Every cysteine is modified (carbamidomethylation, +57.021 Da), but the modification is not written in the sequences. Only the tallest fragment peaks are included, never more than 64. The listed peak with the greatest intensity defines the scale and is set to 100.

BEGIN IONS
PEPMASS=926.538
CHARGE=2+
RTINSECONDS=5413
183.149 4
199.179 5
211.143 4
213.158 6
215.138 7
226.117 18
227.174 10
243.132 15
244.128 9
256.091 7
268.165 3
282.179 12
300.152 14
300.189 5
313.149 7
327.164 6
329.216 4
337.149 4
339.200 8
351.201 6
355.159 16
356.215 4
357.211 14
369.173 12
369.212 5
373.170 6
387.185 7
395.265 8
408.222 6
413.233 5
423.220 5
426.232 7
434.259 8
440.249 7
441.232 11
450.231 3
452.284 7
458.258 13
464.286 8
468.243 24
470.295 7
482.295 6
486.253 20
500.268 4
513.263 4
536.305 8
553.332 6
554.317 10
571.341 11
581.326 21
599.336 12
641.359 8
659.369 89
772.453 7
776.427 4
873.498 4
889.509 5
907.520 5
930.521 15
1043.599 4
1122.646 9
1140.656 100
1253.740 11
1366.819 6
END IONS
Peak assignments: y11 1140.656, y6 659.369, b5-H2O 468.243, b6-H2O 581.326, b5 486.253, internal-PQ 226.117, y9 930.521, b2 243.132, internal-GSVL 357.211, b3 300.152, a5 458.258, b6 599.336, internal-SVL-H2O 282.179, b4-H2O 369.173, a6 571.341, y12 1253.740, internal-LI 227.174, y11-H2O 1122.646, internal-GSV 244.128, y6-H2O 641.359, y4 434.259, internal-LPQ 339.200, internal-PQS 313.149, y7 772.453, b4 387.185, internal-TLPQ 440.249, internal-LPQS 426.232, a2 215.138, internal-VL 213.158, internal-EGSV 373.170, internal-PLGTL 482.295, y13 1366.819, internal-LI-CO 199.179, internal-SVL 300.189, internal-PLGT 369.212, y10 1043.599, internal-IP-CO 183.149, y8 873.498, y3-H2O 329.216, internal-IP 211.143, internal-PQSLS 513.263, internal-PLG 268.165
Putative peptide: LEGSVLIPLGTLPQSLSK
Probability: 99%
Mods: none; Monoisotopic mass: 1851.0717 Da; Backbone bonds with an ion: 12 of 17; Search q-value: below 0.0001; Protein: Putative Thiosulfate sulfurtransferase GlpE (NITMOv2_4164, A0A0K2GI61); Position in protein: 36-53; Species: Nitrospira moscoviensis; Measured neutral mass: 1851.061 Da; Order not shown by the fragments: L1-E2, P13-Q14, S15-K18

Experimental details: This sample is of Nitrospira moscoviensis origin. Sample conditions: run type: fraction series; strain: M-1; genome: NZ_CP011801.1; material: cells; medium: NOB mineral salts medium with nitrite; setting: membrane bioreactor, steady state; extract: soluble protein fraction, high pH reversed-phase fractionated; fraction: high pH fraction 6. The protein sample was treated with trypsin for digestion. The spectra were recorded on Q Exactive.